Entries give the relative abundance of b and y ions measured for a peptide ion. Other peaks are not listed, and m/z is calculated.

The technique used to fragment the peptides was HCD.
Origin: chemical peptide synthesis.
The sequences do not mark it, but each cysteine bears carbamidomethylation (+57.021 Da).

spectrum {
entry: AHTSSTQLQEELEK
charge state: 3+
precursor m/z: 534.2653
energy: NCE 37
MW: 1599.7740
147.11 | 40% y1+
209.10 | 100% b2+
276.16 | 40% y2+
310.15 | 45% b3+
357.16 | 2% b7++
388.20 | 1% y6++
389.24 | 45% y3+
397.18 | 29% b4+
413.71 | 2% b8++
444.74 | 1% y7++
484.22 | 28% b5+
518.28 | 37% y4+
585.26 | 23% b6+
647.32 | 69% y5+
663.32 | 1% b12++
713.32 | 50% b7+
765.38 | 1% y13++
775.38 | 51% y6+
826.41 | 7% b8+
888.47 | 38% y7+
954.46 | 1% b9+
1016.53 | 1% y8+
1083.51 | 1% b10+
1212.55 | 1% b11+
}

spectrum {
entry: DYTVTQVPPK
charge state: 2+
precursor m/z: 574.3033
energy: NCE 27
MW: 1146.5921
147.11 | 4% y1+
244.17 | 12% y2+
279.10 | 30% b2+
335.20 | 1% y6++
341.22 | 100% y3+
380.15 | 20% b3+
435.26 | 3% y8++
440.29 | 8% y4+
479.21 | 3% b4+
516.79 | 1% y9++
568.35 | 6% y5+
580.26 | 2% b5+
669.39 | 59% y6+
708.32 | 2% b6+
768.46 | 36% y7+
807.39 | 6% b7+
869.51 | 61% y8+
}

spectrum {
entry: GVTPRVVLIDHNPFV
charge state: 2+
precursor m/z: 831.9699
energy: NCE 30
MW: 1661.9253
157.10 | 2% b2+
258.14 | 2% b3+
265.15 | 14% y2+
362.21 | 51% y3+
476.25 | 14% y4+
594.35 | 33% b11++
613.31 | 4% y5+
651.37 | 100% b12++
699.90 | 19% b13++
709.44 | 4% b7+
728.34 | 7% y6+
773.43 | 15% b14++
822.52 | 7% b8+
935.60 | 19% b9+
1050.63 | 42% b10+
1187.69 | 15% b11+
1301.73 | 32% b12+
}

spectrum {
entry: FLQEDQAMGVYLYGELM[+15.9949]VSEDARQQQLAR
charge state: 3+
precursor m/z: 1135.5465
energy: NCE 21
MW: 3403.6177
261.16 | 4% b2+
389.22 | 21% b3+
518.26 | 9% b4+
633.29 | 7% b5+
761.35 | 7% b6+
832.38 | 17% b7+
923.96 | 22% y16++
963.42 | 24% b8+
1005.49 | 26% y17++
1062.03 | 24% y18++
1119.51 | 18% b10+
1143.56 | 76% y19++
1193.10 | 8% y20++
1221.61 | 100% y21++
1287.13 | 65% y22++
1322.65 | 49% y23++
1386.68 | 17% y24++
1444.19 | 35% y25++
1508.71 | 37% y26++
1572.74 | 6% y27++
}

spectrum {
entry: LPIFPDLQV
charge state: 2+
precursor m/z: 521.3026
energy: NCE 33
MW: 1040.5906
118.09 | 45% y1+
211.14 | 28% b2+
324.23 | 21% b3+
471.30 | 48% b4+
683.38 | 100% b6+
796.46 | 27% b7+
}

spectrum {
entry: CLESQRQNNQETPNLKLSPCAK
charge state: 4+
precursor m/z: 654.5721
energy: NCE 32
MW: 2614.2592
147.11 | 13% y1+
218.15 | 11% y2+
274.12 | 51% b2+
378.18 | 5% y3+
387.68 | 1% b6++
402.23 | 9% y7++
403.16 | 23% b3+
475.23 | 42% y4+
515.79 | 4% y9++
562.27 | 33% y5+
564.32 | 60% y10++
614.84 | 32% y11++
629.78 | 2% b10++
666.68 | 11% y17+++
675.35 | 59% y6+
679.36 | 12% y12++
694.30 | 3% b11++
709.36 | 13% y18+++
738.37 | 45% y19+++
743.39 | 10% y13++
781.39 | 100% y20+++
800.41 | 3% y14++
803.44 | 28% y7+
819.08 | 11% y21+++
902.41 | 3% b7+
916.53 | 11% y8+
1016.46 | 5% b8+
1030.57 | 6% y9+
1127.62 | 45% y10+
1228.67 | 9% y11+
1357.71 | 2% y12+
1387.60 | 2% b11+
}

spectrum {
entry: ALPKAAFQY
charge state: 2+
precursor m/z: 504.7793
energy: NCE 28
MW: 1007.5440
182.08 | 62% y1+
185.13 | 51% b2+
282.18 | 1% b3+
310.14 | 8% y2+
350.21 | 1% b7++
410.28 | 1% b4+
412.72 | 100% y7++
414.24 | 1% b8++
457.21 | 3% y3+
469.26 | 1% y8++
481.31 | 2% b5+
552.35 | 8% b6+
599.28 | 2% y5+
699.42 | 16% b7+
727.38 | 3% y6+
824.43 | 77% y7+
827.48 | 11% b8+
}

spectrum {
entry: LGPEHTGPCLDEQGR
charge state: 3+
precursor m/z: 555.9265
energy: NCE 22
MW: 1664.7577
171.11 | 30% b2+
302.64 | 7% y5++
359.18 | 7% y6++
360.20 | 8% y3+
397.21 | 6% b4+
475.21 | 33% b9++
487.72 | 16% y8++
489.24 | 26% y4+
531.76 | 35% b10++
534.27 | 22% b5+
566.76 | 8% y10++
589.27 | 22% b11++
604.27 | 46% y5+
635.29 | 12% y11++
692.34 | 17% b7+
717.35 | 32% y6+
746.33 | 8% b14++
748.33 | 74% y13++
776.84 | 100% y14++
}